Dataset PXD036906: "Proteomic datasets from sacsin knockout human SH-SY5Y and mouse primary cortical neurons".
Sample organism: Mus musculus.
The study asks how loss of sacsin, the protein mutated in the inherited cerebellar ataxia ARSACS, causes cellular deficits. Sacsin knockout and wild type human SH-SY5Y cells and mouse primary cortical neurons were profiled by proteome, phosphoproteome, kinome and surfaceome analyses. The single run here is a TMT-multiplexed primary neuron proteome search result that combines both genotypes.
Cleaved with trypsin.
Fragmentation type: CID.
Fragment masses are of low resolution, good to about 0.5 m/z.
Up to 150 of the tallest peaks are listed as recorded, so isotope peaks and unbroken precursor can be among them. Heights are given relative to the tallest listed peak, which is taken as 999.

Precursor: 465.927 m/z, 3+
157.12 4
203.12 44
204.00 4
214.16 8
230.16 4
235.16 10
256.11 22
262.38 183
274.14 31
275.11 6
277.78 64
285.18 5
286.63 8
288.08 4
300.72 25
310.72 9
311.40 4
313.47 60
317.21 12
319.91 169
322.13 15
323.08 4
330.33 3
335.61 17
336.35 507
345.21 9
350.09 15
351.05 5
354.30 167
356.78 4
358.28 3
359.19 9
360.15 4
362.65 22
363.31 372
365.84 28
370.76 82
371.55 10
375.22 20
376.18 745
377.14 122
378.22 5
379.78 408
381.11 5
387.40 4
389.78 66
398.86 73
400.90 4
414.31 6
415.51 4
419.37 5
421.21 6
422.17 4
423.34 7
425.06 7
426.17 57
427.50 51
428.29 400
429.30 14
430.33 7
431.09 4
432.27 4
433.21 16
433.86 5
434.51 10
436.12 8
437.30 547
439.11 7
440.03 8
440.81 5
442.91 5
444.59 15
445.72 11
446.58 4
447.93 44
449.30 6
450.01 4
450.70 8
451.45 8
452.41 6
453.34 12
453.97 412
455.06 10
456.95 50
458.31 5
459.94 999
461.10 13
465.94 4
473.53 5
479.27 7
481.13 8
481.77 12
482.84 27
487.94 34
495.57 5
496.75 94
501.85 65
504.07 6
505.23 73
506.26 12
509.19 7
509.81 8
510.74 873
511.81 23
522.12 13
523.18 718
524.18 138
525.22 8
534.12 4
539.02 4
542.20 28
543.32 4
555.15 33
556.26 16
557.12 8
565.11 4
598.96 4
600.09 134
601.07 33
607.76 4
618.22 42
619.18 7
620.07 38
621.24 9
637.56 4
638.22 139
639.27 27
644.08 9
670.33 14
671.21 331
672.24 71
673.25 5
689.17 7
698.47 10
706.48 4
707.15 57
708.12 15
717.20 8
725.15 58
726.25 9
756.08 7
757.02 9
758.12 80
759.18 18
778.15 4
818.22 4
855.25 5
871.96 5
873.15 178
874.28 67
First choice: [TMT6plex]-SPWASDFK[TMT6plex], secure
Calculated mass: 1394.7600 Da
Explained intensity: 78%
Cleavages seen: 5 of 7
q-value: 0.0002
Source protein: Microtubule-associated protein 1A (Map1a, Q9QYR6)
Protein's organism: Mus musculus
Neutral mass: 1394.759 Da
Stretches of unproven order: S1-W3
Fragment assignments: y1 (376.18); y2 (523.18); y2²⁺ (262.38); y3 (638.22); y3²⁺ (319.91); y4 (725.15); y4²⁺ (363.31); y5²⁺ (398.86); b3 (600.09); b4 (671.21); b4²⁺ (336.35); b5 (758.12); b5²⁺ (379.78); b6 (873.15); b6²⁺ (437.30); b7²⁺ (510.74); y2-H2O (505.23); y4-H2O²⁺ (354.30); b5-H2O²⁺ (370.76); b6-H2O²⁺ (428.29); prec-H2O³⁺ (459.94); y1+i (377.14); y2-H2O+i (506.26); y2+i (524.18); b3+i (601.07); y3+i (639.27); b4+i (672.24); y4+i (726.25); b5+i (759.18); b6+i (874.28)